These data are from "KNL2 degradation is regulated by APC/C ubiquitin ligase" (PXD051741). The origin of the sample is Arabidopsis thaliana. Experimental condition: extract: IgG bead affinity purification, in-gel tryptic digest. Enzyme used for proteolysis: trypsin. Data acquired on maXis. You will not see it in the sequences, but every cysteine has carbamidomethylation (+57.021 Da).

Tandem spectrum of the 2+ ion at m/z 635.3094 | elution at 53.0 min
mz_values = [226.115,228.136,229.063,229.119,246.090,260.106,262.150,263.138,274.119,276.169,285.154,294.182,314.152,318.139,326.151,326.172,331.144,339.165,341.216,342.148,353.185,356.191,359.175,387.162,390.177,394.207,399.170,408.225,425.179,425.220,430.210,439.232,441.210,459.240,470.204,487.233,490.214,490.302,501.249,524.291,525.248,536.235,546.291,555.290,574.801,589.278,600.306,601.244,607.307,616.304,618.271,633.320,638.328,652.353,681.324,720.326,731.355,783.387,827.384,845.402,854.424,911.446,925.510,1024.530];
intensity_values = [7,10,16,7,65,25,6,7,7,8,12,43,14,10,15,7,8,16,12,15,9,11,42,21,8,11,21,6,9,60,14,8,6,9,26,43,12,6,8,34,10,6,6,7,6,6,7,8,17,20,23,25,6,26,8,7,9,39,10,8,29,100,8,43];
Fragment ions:
y_2 +FK	294.18
y_3 +M	425.22
y_4 +V	524.29
y_5 +Q	652.35
y_6 +M	783.39
y_7 +A	854.42
y_8 +G	911.45
y_9 +L	1024.53
b_2 +MN	246.09
b_3 +L	359.18
b_5 +GA	487.23
b_6 +M	618.27
b_8 +QV	845.40
y_2-H2O	276.17
b_2-NH3	229.06
b_3-NH3	342.15
b_4-NH3	399.17
b_5-NH3	470.20
b_6-NH3	601.24
b_8-H2O	827.38
a_5	459.24
int. NL	228.14
int. MQ	260.11
int. NLG	285.15
int. AMQ	331.14
int. NLGA	356.19
int. AMQV	430.21
int. MQVM	490.21
Suggested sequence: MNLGAMQVMFK, 99%
Bonds covered: 8 of 10; Order taken from the database: M1-N2, F10-K11